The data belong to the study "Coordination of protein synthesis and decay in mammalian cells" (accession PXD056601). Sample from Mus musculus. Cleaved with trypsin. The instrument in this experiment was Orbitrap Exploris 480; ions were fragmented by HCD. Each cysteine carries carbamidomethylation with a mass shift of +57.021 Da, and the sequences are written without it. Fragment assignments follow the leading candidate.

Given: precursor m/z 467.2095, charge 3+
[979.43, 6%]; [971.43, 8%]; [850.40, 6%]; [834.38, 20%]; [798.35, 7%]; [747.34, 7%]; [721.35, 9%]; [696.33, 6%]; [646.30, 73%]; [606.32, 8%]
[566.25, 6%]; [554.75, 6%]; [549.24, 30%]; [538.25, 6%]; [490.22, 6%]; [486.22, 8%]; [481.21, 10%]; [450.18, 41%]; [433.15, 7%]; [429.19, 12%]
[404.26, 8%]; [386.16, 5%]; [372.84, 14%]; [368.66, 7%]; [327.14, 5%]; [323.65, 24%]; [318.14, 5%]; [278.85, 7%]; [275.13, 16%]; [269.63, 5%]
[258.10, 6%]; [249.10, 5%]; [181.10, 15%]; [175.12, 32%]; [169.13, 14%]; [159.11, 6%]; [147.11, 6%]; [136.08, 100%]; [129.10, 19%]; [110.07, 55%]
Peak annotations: 175.12 y1 +R; 450.18 y3 +CD; 549.24 y4 +V; 275.13 y4^2; 646.30 y5 +P; 323.65 y5^2; 747.34 y6 +T; 834.38 y7 +S; 971.43 y8 +H; 486.22 y8^2; 554.75 y9^2 +H; 429.19 b3 +YQH; 566.25 b4 +H; 327.14 b5^2 +S; 433.15 y3-17; 318.14 b5-18^2; 368.66 b6-18^2; 110.07 Imm-H; 136.08 Imm-Y
Best match: YQHHSTPVCDR, 0.99
Chemical formula: C58H86N20O19S
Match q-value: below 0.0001
From protein: Forkhead box protein F2 (Foxf2, O54743)
Location: 398-408
Organism: Mus musculus
Apparently also in the isolation window: M[Oxidation]SSVEEDSDTKR, charge 3, m/z 467.20; its peaks: 404.26 y3; 606.32 y5; 721.35 y6; 850.40 y7; 979.43 y8